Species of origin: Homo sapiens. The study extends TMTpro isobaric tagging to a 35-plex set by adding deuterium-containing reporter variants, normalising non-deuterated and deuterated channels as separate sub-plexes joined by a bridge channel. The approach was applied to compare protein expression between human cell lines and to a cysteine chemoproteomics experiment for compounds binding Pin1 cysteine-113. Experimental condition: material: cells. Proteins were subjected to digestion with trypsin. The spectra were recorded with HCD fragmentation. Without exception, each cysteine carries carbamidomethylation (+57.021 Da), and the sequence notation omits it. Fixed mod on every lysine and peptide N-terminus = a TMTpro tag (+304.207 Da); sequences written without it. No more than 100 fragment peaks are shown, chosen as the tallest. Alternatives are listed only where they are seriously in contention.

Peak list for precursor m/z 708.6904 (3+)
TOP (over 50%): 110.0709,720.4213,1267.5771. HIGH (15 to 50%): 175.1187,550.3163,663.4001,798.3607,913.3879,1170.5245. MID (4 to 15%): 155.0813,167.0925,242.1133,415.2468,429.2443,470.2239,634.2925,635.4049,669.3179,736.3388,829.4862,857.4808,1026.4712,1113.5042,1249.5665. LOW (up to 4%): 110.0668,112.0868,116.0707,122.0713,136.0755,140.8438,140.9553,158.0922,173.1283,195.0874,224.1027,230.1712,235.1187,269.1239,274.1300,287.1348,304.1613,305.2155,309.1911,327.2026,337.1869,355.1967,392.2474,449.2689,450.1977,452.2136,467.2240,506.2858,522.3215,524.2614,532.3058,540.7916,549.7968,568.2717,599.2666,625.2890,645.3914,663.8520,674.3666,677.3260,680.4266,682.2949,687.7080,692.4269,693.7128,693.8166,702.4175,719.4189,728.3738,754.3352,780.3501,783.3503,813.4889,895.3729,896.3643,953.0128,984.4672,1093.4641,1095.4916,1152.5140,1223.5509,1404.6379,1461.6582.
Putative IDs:
1. SGTLGHPGSLDETTYER: almost certain, 99%
Cleavages seen: 16 of 16
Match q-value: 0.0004
Neutral mass: 2123.049 Da
Stretches of unproven order: none
Fragment ions:
110.07 → imm(H)
112.09 → imm(R-NH3)
136.08 → imm(Y)
155.08 → internal-PG
158.09 → y1-NH3
167.09 → internal-GH-CO
175.12 → y1
195.09 → internal-GH
224.10 → internal-PGS-H2O
235.12 → internal-HP
242.11 → internal-PGS
287.13 → y2-NH3
304.16 → y2
305.22 → whole tag
355.20 → internal-PGSL
392.25 → b1
429.24 → b6++
449.27 → b2
450.20 → y3-NH3
467.22 → y3
470.22 → internal-PGSLD
506.29 → b8++
522.32 → a3
532.31 → b3-H2O
540.79 → b9-H2O++
549.80 → b9++
550.32 → b3
568.27 → y4
599.27 → internal-PGSLDE
625.29 → y11-H2O++
634.29 → y11++
635.40 → a4
645.39 → b4-H2O
663.40 → b4
663.85 → b11++
669.32 → y5
692.43 → a5
693.82 → y12-H2O++
720.42 → b5
728.37 → b12++
780.35 → y6-H2O
798.36 → y6
829.49 → a6
857.48 → b6
895.37 → y7-H2O
896.36 → y7-NH3
913.39 → y7
1026.47 → y8
1095.49 → y9-H2O
1113.50 → y9
1152.51 → y10-H2O
1170.52 → y10
1249.57 → y11-H2O
1267.58 → y11
1404.64 → y12
1461.66 → y13